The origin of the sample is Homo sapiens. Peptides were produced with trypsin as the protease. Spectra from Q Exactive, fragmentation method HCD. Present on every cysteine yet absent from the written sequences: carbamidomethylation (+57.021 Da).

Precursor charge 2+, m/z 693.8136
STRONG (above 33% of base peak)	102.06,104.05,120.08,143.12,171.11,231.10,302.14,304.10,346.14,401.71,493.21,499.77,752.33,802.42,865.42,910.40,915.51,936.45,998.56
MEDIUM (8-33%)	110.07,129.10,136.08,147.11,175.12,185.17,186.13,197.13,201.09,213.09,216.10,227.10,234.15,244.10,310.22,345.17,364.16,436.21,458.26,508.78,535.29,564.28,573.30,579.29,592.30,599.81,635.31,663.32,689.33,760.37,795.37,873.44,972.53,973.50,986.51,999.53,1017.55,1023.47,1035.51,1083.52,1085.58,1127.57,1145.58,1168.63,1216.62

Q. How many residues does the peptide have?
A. It has 13 residues.

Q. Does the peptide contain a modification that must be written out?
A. No.

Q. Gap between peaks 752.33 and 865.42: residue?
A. With a residue mass of 113.08, leucine or isoleucine (L/I) matches the gap of 113.09.

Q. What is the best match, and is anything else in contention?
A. DGMFAICGVSDSK, probability 99%

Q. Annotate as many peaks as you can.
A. {"104.05": "immonium M", "120.08": "immonium F", "129.10": "y1-18", "147.11": "y1", "234.15": "y2", "302.14": "VSD internal", "304.10": "b3", "436.21": "y4", "535.29": "y5", "592.30": "y6", "752.33": "y7", "865.42": "y8", "936.45": "y9", "1083.52": "y10"}

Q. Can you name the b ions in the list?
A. b3.

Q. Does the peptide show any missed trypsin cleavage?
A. There are none.

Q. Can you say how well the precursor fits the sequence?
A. With a calculated m/z of 693.8050, the error comes to +12.3 ppm.

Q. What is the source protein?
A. Histidine--tRNA ligase, cytoplasmic (HARS1, P12081), residues 218 to 230.